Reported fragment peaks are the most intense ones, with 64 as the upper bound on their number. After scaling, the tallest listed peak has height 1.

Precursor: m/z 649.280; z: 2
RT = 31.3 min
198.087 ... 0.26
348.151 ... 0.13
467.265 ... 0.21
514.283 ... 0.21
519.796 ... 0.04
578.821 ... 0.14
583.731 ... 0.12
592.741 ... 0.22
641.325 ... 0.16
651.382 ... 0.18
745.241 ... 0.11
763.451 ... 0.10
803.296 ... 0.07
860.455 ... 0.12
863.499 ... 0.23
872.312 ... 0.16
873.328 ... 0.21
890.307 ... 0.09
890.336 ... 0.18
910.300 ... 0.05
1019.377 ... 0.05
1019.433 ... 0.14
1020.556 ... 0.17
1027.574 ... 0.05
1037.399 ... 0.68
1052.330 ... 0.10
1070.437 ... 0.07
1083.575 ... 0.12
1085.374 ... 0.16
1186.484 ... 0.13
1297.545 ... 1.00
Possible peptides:
* IFFSC[Carbamidomethyl]DDHEK: 90%
Chemical formula: C57H80N14O19S
Calculated mass: 1296.5445 Da
Matched intensity: 44%
Backbone bonds with an ion: 4 of 9
Neutral mass: 1296.545 Da
Residues whose order the peaks leave open: C5-K10
Fragment annotation:
ion	m/z
y(9)-H2O++	583.731
y(9)++	592.741
y(6)+	803.296
y(7)-H2O+	872.312
y(7)+	890.336
y(8)-H2O+	1019.377
y(8)+	1037.399
p+	1297.545

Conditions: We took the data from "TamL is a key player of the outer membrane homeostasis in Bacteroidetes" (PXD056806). The sample was obtained from Flavobacterium johnsoniae. Recorded for this sample: medium: CYE medium. The enzyme used for digestion was trypsin. Instrument of acquisition: timsTOF Pro.